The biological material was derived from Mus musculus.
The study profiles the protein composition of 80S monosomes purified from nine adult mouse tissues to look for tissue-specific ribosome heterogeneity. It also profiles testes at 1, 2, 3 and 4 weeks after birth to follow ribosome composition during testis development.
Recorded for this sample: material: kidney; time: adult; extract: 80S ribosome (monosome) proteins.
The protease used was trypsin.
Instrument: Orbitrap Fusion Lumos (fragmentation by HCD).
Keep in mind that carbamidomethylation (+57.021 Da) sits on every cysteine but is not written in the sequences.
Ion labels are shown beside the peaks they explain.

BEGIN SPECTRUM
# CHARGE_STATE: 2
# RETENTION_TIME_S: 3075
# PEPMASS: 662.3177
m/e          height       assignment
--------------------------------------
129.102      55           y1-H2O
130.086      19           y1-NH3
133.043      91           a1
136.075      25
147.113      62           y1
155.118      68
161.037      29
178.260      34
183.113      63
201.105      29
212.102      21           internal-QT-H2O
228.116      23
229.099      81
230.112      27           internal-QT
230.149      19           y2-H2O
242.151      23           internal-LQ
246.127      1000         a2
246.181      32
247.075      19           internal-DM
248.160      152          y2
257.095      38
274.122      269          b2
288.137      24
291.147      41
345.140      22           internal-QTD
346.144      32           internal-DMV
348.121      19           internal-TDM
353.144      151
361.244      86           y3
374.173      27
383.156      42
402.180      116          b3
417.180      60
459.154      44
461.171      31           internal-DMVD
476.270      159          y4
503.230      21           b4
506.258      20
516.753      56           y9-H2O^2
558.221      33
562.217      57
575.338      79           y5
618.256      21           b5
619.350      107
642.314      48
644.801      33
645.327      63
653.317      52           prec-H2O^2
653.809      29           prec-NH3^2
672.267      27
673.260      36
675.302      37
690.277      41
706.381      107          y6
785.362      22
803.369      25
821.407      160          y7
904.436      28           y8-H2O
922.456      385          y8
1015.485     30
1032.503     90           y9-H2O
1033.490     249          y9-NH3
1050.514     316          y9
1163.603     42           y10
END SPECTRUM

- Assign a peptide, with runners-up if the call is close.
  1. CLQTDMVDITK - 99%

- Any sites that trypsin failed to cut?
  There are none.

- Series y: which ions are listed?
  y1, y2, y3, y4, y5, y6, y7, y8, y9 and y10.

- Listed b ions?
  b2, b3, b4 and b5.